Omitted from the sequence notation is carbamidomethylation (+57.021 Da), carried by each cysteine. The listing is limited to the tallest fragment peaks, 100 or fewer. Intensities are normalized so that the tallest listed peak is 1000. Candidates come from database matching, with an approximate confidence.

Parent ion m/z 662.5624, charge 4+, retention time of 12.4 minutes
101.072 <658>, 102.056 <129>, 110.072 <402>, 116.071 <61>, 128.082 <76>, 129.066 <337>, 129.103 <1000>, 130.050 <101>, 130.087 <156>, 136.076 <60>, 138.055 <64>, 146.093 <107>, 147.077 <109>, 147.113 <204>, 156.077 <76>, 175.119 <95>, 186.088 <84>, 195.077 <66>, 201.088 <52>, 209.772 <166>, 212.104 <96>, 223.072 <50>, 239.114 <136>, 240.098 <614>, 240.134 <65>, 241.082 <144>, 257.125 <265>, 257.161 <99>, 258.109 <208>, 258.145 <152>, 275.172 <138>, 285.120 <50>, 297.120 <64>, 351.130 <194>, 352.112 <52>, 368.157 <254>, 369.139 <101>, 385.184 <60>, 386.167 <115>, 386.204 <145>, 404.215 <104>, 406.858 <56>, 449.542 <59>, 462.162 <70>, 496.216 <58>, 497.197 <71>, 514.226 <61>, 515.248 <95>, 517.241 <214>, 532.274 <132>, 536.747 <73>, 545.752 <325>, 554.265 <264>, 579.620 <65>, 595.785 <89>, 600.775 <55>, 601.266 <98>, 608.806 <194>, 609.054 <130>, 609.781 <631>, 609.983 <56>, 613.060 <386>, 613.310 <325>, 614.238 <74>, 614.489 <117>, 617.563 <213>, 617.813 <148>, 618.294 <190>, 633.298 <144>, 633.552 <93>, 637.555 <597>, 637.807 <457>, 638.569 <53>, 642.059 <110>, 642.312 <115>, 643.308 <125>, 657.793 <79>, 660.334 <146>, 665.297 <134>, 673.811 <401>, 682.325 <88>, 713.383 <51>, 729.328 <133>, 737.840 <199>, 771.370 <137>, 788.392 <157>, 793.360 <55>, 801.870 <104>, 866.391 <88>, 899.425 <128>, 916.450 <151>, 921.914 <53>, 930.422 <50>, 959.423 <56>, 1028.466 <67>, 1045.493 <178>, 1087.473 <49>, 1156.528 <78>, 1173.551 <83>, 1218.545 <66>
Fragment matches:
mz,ion
147.11,y1
275.17,y2
404.22,y3
532.27,y4
660.33,y5
788.39,y6
916.45,y7
1045.49,y8
1173.55,y9
517.24,b10^2
545.75,b11^2
1218.55,b12
609.78,b12^2
406.86,b12^3
673.81,b13^2
449.54,b13^3
737.84,b14^2
801.87,b15^2
866.39,b16^2
930.42,b17^2
129.10,y1-18
130.09,y1-17
257.16,y2-18
258.15,y2-17
386.20,y3-18
515.25,y4-17
643.31,y5-17
771.37,y6-17
899.43,y7-17
1028.47,y8-17
1156.53,y9-17
536.75,b11-18^2
600.78,b12-18^2
601.27,b12-17^2
665.30,b13-17^2
729.33,b14-17^2
793.36,b15-17^2
921.91,b17-17^2
368.16,int(QQE-18)
385.18,int(QQQ)
386.17,int(QQE)
514.23,int(QQQE)
101.07,immonium Q
102.06,immonium E
Putative IDs:
* KMASEREGGSGQQQQEQQQQEQK (0.99)
Modifications: none
Molecular formula: C103H171N37O43S
Precursor mass error: +5.8 ppm
Bond coverage: 13 of 22
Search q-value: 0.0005
Neutral mass: 2646.220 Da

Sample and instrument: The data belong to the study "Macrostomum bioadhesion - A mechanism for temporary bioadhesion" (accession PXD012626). Sample from Macrostomum lignano. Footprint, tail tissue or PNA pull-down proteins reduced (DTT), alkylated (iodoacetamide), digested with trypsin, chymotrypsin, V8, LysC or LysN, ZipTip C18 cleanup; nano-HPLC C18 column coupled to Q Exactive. Conditions of this sample: strain: DV1; material: tail tissue; extract: deglycosylated. Enzyme used for proteolysis: Lys-N. Fragmentation: HCD; instrument: Q Exactive.